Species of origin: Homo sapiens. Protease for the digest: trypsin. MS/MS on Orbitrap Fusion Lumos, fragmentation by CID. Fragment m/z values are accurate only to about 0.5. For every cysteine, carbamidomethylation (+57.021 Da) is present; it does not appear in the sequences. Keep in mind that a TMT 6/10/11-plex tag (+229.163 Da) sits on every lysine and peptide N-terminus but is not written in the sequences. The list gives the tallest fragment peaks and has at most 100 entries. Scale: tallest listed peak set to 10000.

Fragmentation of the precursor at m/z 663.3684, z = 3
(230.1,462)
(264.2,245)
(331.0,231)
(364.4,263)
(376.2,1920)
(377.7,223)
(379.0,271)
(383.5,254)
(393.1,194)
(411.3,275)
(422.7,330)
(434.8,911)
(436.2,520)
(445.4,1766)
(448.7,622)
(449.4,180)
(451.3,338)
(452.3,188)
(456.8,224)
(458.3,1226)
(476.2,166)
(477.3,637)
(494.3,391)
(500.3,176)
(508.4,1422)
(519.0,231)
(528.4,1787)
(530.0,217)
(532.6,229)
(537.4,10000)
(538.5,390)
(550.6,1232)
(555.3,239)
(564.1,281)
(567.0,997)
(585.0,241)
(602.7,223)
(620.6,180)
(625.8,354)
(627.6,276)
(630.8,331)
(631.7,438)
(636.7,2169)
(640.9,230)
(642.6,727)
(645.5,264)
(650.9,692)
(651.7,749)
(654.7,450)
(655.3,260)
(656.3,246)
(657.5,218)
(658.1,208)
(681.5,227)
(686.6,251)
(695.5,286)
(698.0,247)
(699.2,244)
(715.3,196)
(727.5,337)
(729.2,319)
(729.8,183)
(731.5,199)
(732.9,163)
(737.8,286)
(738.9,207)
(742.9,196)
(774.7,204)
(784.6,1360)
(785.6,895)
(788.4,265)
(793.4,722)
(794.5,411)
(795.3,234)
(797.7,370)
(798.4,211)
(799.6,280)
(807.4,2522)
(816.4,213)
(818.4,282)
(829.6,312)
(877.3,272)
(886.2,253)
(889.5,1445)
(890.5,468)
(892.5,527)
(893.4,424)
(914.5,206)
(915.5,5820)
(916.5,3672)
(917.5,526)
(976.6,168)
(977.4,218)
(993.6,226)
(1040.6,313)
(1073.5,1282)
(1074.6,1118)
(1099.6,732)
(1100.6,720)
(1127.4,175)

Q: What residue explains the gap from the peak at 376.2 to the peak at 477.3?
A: They sit 101.1 apart, and that matches threonine (T) (residue mass 101.0).

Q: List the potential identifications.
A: {"LLAEAGMPSPEWTK": "confident"}

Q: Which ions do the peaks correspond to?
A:
376.2,y(1)+
445.4,y(5)++
458.3,b(7)++
477.3,y(2)+
528.4,y(7)-H2O++
537.4,y(7)++
550.6,b(9)++
727.5,b(5)+
784.6,b(6)+
785.6,b(6)+ M+1
807.4,b(13)++
889.5,y(5)+
890.5,y(5)+ M+1
915.5,b(7)+
916.5,b(7)+ M+1
1073.5,y(7)+
1099.6,b(9)+

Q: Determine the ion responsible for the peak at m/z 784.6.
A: The peak at m/z 784.6 belongs to b(6)+, i.e. the first 6 residues (LLAEAG), charge 1+.

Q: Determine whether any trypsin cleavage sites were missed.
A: No missed cleavages.

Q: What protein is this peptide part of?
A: Pseudouridylate synthase TRUB1 (TRUB1, Q8WWH5), residues 93 to 106.